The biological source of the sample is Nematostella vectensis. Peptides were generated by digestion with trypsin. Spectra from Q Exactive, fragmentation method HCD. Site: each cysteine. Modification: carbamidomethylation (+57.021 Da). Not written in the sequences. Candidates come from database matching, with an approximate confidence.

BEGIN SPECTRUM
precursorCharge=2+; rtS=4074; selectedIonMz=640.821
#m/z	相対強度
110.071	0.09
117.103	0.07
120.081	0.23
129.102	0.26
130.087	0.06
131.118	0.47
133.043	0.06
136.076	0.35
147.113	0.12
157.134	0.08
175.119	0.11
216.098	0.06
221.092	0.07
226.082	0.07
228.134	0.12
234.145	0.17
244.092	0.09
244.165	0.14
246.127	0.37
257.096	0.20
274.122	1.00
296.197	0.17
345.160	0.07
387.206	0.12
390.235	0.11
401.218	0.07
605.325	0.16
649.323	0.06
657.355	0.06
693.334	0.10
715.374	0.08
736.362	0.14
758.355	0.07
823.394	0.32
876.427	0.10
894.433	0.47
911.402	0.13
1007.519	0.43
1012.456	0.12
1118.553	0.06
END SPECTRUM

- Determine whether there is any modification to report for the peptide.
  Modifications to report: none.

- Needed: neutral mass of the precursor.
  M = (m/z − 1.00728) × 2 = 1279.627 Da.

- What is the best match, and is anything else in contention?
  LCIASMSQGVSK
Posterior probability: 99%
Alternatives: -

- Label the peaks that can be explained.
  y1-H2O 129.102
y1-NH3 130.087
Imm-C(cam) 133.043
y1 147.113
internal SQ 216.098
y2 234.145
a2 246.127
b2 274.122
internal CIA 345.160
b3 387.206
y4 390.235
y6 605.325
y7 736.362
y8 823.394
y9-H2O 876.427
y9 894.433
y10 1007.519

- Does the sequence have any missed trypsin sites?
  None.

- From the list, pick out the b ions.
  b2 and b3.

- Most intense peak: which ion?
  m/z 274.122 = b2; the first 2 residues (LC), charge 1+.